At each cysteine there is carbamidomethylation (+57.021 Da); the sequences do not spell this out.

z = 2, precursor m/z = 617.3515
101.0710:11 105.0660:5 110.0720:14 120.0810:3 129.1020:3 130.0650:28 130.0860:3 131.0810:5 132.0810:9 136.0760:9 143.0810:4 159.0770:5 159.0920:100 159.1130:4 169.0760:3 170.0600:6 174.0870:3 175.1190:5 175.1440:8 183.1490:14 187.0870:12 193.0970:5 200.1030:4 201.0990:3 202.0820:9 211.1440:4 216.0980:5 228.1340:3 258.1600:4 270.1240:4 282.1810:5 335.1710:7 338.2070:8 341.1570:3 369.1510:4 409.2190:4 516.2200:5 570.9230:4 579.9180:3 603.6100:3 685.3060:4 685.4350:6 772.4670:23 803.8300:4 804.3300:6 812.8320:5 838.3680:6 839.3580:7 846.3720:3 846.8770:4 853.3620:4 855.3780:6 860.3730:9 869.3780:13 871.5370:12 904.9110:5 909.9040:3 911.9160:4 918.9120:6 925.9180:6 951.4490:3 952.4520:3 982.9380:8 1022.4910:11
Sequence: AAGYVSGVAALVR
Confidence: fairly confident
PTMs: none; Molecular formula: C55H92N16O16; Calculated mass: 1232.6877 Da; Error: +0.6 ppm; Backbone bonds with an ion: 6 of 12; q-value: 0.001; Protein: Mycosin-3 (mycP3, O53695); Location: 344-356; Organism: Mycobacterium tuberculosis; Neutral mass: 1232.688 Da
Peak identities: 136.0760 Y immonium; 143.0810 b2; 175.1190 y1; 200.1030 b3; 685.4350 y7; 772.4670 y8; 871.5370 y9

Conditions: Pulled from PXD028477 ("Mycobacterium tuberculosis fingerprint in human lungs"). Species listed for the study: Homo sapiens and Mycobacterium tuberculosis H37Rv. Recorded for this sample: material: exhaled breath condensate; extract: total protein, trypsin digest. Digestion protease: trypsin. Instrument of acquisition: Q Exactive HF-X.